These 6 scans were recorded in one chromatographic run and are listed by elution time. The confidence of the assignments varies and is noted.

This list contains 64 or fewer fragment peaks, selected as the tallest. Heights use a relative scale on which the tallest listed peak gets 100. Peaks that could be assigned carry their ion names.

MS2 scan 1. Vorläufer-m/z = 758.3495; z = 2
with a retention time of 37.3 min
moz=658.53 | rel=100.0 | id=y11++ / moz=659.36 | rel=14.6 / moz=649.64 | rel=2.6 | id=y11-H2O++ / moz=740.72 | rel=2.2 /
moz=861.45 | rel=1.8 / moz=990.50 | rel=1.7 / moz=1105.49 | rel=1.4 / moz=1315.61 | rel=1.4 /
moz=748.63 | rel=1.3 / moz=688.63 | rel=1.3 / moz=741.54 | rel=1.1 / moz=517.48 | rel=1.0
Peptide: SIPLDEGED(+57.02)EAQR [15%]; alternatively SIPLDEGE(+57.02)DEAQR [10%]; alternatively SIPLDEGEDE(+57.02)AQR [10%]

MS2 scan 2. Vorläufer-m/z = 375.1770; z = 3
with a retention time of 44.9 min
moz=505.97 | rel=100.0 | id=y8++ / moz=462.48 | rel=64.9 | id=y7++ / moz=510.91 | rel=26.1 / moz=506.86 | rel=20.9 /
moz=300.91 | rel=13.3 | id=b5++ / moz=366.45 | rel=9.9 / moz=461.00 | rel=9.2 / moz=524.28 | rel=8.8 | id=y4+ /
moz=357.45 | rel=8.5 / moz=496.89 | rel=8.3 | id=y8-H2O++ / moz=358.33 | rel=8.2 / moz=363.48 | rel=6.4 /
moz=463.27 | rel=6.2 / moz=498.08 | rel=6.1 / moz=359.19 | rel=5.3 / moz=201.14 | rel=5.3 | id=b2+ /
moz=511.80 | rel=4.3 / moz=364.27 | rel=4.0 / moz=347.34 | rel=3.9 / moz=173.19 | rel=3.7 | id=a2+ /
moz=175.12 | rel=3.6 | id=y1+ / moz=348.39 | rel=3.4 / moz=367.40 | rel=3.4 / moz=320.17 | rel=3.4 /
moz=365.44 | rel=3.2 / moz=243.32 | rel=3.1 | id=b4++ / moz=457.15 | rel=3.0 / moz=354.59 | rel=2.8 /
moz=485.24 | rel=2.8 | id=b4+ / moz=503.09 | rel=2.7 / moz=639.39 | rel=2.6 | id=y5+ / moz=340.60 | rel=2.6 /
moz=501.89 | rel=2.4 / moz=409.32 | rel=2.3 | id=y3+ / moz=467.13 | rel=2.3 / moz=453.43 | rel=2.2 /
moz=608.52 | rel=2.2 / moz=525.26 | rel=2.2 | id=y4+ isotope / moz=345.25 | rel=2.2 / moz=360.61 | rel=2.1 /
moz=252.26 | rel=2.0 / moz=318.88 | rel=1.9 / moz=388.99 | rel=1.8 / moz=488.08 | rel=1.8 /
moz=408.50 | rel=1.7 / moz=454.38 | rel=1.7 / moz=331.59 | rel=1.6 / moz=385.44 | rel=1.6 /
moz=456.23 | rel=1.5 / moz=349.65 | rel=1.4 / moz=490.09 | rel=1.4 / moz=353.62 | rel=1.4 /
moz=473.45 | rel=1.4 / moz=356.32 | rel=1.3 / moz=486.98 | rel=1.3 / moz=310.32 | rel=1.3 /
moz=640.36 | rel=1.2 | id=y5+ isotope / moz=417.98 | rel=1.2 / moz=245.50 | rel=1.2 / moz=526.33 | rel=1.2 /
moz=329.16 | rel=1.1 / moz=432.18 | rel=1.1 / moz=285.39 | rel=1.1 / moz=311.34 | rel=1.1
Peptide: LSFHN(+0.98)DSFR [98%]
Error: -0.2 ppm; Intensity explained: 54%; Cleavages seen: 6 of 8; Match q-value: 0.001; Residues the ladder does not order: F3-H4, S7-F8

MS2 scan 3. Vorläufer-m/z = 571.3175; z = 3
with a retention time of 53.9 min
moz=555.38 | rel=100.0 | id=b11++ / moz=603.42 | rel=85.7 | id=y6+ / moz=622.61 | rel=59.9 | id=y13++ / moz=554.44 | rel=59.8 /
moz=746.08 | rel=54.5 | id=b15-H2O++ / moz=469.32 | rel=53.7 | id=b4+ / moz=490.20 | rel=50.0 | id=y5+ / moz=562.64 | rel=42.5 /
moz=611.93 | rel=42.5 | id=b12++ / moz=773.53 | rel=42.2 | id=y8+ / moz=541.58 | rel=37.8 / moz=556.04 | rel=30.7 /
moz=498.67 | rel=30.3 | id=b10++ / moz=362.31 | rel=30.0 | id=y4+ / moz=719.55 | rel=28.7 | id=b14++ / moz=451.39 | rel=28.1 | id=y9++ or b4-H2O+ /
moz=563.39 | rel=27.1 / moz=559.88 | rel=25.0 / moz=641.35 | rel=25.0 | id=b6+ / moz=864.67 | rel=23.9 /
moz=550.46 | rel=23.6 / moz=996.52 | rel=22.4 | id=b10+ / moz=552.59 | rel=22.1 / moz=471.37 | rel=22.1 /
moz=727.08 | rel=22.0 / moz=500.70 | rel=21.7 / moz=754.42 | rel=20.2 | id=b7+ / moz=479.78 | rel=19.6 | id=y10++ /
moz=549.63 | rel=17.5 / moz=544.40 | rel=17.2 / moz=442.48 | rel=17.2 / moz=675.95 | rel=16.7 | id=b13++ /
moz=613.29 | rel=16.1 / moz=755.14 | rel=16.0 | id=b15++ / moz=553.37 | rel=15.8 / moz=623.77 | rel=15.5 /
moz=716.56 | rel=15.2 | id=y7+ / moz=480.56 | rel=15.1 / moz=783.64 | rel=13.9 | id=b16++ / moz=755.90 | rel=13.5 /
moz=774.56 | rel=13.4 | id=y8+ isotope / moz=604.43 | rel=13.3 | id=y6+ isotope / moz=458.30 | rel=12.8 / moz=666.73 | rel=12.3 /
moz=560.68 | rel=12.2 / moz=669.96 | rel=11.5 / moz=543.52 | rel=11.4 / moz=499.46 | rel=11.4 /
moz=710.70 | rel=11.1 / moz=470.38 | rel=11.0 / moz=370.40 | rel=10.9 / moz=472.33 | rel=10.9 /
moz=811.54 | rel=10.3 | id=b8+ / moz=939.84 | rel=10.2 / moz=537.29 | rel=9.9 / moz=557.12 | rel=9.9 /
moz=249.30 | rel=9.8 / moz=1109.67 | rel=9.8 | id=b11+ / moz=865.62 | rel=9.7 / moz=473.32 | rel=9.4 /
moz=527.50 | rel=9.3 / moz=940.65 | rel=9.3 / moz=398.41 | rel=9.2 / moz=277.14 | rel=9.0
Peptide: LQQVN(+0.98)GLGQGLIQSAGK [95%]
Error: +2.5 ppm; Intensity explained: 53%; Cleavages seen: 12 of 16; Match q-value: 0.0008; Residues the ladder does not order: L1-V4, N5-G6

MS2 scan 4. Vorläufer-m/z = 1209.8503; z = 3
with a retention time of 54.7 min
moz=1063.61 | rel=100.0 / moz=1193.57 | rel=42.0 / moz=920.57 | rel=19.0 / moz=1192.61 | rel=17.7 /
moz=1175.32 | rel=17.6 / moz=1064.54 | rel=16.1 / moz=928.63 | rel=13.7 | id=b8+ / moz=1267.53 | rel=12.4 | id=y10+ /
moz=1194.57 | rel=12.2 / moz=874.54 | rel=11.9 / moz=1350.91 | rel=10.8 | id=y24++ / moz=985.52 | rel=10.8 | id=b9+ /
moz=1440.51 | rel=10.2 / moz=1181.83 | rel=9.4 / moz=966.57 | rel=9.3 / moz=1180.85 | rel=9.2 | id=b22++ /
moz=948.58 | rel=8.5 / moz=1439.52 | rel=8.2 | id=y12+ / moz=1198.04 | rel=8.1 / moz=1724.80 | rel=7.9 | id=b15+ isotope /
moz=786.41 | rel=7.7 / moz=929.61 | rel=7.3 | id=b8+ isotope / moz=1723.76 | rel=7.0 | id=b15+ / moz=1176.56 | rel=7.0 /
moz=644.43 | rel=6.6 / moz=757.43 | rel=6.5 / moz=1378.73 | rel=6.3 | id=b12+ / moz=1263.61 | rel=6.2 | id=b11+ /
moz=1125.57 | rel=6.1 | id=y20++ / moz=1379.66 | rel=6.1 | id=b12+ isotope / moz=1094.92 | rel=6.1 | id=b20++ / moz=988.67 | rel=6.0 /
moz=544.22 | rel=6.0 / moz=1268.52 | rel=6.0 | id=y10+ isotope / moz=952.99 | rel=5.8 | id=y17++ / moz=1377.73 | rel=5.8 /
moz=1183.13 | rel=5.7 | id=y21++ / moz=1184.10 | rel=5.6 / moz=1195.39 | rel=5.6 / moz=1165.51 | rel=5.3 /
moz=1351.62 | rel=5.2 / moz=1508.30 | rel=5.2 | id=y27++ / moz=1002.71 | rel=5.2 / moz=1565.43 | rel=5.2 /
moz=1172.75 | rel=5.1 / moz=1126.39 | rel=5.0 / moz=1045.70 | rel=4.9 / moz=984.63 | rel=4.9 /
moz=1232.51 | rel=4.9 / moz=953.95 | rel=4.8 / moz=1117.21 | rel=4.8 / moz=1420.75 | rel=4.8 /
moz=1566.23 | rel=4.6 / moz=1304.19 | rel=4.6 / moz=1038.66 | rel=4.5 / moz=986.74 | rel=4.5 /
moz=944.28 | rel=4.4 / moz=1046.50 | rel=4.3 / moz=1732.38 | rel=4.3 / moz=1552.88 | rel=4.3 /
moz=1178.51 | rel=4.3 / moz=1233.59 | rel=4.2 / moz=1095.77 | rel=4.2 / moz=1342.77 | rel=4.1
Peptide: RLLDDISN(+0.98)GYDDTEDGGHTLGDC(+57.02)SYSYETTEK [85%]
Error: +4.8 ppm; Intensity explained: 24%; Cleavages seen: 8 of 31; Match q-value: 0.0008; Residues the ladder does not order: R1-D5, I6-N8, Y10-D11, T13-D15, G16-L20, G21-D22, C23-K32

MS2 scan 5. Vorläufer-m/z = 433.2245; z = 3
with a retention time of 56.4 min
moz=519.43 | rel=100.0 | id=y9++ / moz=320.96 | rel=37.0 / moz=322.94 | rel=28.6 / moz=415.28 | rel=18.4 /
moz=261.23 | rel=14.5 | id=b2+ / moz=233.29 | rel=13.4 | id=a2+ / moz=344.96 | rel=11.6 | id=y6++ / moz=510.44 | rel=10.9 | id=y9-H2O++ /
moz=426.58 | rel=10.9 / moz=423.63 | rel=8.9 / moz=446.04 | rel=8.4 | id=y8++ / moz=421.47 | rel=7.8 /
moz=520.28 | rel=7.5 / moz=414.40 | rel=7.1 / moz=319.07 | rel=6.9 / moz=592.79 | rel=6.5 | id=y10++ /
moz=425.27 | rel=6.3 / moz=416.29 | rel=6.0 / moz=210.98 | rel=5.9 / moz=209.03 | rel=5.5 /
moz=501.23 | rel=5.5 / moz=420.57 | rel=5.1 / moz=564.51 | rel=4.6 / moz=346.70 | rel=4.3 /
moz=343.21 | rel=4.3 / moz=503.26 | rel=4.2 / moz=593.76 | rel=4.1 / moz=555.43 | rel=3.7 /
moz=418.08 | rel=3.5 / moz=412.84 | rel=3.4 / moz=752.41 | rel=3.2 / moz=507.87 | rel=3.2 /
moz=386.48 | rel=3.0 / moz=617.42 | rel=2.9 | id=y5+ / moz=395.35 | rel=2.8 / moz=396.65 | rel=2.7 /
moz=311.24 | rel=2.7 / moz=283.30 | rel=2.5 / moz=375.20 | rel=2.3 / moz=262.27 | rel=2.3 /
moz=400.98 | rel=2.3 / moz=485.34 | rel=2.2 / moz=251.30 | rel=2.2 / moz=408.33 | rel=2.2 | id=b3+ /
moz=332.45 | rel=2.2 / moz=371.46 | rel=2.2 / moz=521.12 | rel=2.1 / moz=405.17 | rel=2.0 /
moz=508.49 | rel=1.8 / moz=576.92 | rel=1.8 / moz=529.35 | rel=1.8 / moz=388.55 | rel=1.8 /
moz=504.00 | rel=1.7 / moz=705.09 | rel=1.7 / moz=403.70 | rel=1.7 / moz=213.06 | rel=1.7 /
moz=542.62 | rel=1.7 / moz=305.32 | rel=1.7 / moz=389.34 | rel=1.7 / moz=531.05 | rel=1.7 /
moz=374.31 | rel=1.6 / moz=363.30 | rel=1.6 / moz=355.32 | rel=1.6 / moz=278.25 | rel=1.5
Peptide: LFFTTAN(+0.98)AHFK [55%]

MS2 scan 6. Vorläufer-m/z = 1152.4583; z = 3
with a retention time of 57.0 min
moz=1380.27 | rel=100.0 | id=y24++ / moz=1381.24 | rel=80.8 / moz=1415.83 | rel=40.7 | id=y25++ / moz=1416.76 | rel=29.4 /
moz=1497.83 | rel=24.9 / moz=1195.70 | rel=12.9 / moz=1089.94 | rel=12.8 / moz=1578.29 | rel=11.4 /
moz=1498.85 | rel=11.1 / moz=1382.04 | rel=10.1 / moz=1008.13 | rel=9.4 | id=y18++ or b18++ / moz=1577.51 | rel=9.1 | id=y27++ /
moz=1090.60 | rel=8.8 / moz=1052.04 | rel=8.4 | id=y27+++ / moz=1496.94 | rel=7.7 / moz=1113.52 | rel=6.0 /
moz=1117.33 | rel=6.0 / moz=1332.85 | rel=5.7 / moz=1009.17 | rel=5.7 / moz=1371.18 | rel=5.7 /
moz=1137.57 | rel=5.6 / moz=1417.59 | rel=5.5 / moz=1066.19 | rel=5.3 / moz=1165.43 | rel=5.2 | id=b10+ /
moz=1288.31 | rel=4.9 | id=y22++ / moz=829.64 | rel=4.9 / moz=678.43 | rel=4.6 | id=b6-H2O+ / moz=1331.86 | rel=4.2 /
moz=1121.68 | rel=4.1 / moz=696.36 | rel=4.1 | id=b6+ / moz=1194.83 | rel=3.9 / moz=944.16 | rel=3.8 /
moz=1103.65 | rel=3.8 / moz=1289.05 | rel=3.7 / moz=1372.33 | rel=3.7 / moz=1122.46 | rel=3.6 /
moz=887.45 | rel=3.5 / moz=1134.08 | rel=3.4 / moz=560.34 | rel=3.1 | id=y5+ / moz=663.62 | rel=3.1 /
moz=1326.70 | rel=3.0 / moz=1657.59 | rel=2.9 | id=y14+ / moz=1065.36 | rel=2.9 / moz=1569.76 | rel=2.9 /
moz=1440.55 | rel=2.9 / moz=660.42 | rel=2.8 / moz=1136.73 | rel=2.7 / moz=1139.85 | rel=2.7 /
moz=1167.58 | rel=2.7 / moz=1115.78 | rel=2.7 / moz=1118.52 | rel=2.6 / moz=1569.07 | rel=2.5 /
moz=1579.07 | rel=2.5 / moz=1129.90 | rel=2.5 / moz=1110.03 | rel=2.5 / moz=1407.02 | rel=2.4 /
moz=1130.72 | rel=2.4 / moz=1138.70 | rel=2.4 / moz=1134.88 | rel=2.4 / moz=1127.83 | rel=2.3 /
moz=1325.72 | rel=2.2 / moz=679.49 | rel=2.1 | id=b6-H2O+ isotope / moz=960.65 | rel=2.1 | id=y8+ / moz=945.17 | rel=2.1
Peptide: TSLC(+57.02)YAPSWVC(+57.02)DGANDC(+57.02)GDYSDERDC(+57.02)PGVK isolated at M+1 [30%]; alternatively TSLC(+57.02)YAPSWVC(+57.02)DGAN(+0.98)DC(+57.02)GDYSDERDC(+57.02)PGVK [20%]

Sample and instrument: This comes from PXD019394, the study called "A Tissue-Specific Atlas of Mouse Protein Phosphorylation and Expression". The analysed material came from Mus musculus. Experimental condition: run type: fraction series; material: brain; extract: whole proteome, in-gel tryptic digest; fraction: 1. The digesting enzyme was trypsin. Instrument: LTQ Orbitrap; fragmentation: CID. MS2 resolution: low (0.5 m/z tolerance).